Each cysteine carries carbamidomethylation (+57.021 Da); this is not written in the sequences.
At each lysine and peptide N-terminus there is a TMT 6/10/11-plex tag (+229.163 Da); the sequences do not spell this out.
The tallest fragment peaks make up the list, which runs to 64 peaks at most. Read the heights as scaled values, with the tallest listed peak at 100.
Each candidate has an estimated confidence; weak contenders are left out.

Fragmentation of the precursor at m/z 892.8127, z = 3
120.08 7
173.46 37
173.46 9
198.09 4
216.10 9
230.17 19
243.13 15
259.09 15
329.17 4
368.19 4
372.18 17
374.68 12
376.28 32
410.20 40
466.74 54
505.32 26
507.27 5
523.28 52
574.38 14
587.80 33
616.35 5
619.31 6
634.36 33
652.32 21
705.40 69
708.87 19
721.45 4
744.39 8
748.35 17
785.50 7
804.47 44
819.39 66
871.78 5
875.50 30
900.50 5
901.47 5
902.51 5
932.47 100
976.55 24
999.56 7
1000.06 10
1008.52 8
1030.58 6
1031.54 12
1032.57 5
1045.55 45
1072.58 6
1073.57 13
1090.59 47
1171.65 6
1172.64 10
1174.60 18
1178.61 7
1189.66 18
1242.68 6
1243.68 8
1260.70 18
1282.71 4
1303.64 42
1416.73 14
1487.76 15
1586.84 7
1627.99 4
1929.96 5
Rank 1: SAACEALLEEIAVNTAVAEEK
Conf.: 0.99
Mods: only the fixed ones
Molecular formula: C109[13C]8H196N26[15N]2O40S
Precursor error: +2.6 ppm
Matched intensity: 66%
Backbone bonds with an ion: 17 of 20
From protein: Dynein axonemal heavy chain 10 (DNAH10, Q8IVF4)
Protein's organism: Homo sapiens
Precursor neutral mass: 2675.416 Da
Stretches of unproven order: S1-C4
Fragment annotation:
internal NT-H2O: 198.09
internal NT: 216.10
whole tag: 230.17
internal LE: 243.13
internal EE: 259.09
internal LEE: 372.18
y1: 376.28
y2: 505.32
y3-H2O: 616.35
b4: 619.31
y3: 634.36
y4: 705.40
b5: 748.35
y5: 804.47
b6: 819.39
y6: 875.50
b7: 932.47
y7: 976.55
b8: 1045.55
y8-H2O: 1072.58
y8-NH3: 1073.57
y8: 1090.59
y9-H2O: 1171.65
y9-NH3: 1172.64
b9: 1174.60
y9: 1189.66
y10-H2O: 1242.68
y10-NH3: 1243.68
y10: 1260.70
b10: 1303.64
b11: 1416.73
b12: 1487.76
b13: 1586.84

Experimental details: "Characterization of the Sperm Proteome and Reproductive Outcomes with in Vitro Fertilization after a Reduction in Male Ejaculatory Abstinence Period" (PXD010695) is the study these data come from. Origin (species): Homo sapiens. Recorded for this sample: material: sperm from semen; clinical group: normal. Digestion was done with trypsin. Note that the data were acquired on Orbitrap Fusion with HCD fragmentation.